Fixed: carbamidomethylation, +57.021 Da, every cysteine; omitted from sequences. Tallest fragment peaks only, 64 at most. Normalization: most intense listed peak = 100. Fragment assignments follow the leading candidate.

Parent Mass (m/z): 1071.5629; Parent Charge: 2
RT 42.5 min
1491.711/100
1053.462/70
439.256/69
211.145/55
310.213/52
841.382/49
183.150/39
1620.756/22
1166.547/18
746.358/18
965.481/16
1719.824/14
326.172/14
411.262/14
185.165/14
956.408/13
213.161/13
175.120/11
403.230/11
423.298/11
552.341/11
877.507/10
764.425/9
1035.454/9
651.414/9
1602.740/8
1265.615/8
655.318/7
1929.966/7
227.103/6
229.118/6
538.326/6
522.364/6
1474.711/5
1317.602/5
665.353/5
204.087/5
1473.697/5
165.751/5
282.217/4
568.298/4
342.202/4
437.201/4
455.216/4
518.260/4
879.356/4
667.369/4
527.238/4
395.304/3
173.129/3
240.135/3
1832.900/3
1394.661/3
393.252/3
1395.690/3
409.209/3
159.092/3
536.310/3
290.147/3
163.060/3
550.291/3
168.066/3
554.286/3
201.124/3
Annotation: no ion series assigned
Candidate peptides: unassigned
Observed mass: 2141.111 Da

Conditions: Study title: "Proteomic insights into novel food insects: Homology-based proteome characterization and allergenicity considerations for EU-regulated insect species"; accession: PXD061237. The sample: material: dried whole insect powder. Protease: trypsin. Note that the instrument was Q Exactive HF.